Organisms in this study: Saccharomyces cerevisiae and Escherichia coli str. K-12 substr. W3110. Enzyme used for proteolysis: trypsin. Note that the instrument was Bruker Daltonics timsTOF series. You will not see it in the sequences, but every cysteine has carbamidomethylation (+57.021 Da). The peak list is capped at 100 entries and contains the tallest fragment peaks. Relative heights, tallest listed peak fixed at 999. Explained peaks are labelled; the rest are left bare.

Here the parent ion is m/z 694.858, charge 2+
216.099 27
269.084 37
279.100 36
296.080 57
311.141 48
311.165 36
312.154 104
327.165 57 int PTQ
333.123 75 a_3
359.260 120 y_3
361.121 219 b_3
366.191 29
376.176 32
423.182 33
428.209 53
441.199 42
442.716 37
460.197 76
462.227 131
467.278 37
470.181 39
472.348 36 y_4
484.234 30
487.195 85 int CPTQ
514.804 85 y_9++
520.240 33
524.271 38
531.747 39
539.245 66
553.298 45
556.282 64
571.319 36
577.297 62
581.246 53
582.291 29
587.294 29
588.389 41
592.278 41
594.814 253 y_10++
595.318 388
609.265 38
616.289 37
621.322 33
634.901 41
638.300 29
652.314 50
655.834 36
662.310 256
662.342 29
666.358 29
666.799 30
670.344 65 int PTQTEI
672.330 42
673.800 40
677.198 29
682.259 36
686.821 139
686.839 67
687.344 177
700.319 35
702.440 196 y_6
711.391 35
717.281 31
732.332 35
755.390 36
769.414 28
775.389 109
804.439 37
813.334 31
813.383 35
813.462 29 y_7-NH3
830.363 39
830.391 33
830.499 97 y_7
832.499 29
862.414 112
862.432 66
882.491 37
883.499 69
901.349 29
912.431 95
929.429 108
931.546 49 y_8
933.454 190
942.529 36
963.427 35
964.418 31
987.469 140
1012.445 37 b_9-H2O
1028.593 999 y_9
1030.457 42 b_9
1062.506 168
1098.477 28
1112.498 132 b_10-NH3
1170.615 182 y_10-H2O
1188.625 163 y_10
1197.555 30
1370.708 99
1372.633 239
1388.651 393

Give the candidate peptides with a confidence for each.
AECPTQTEIVLK 99%

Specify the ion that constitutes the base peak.
Ion y_9 is the peak at m/z 1028.593: the last 9 residues (PTQTEIVLK), charge 1+.

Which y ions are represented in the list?
y3, y4, y6, y7, y8, y9 and y10.

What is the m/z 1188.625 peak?
m/z: 1188.625 | Ion: y_10 | Description: the last 10 residues (CPTQTEIVLK), charge 1+

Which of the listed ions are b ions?
b3 and b9.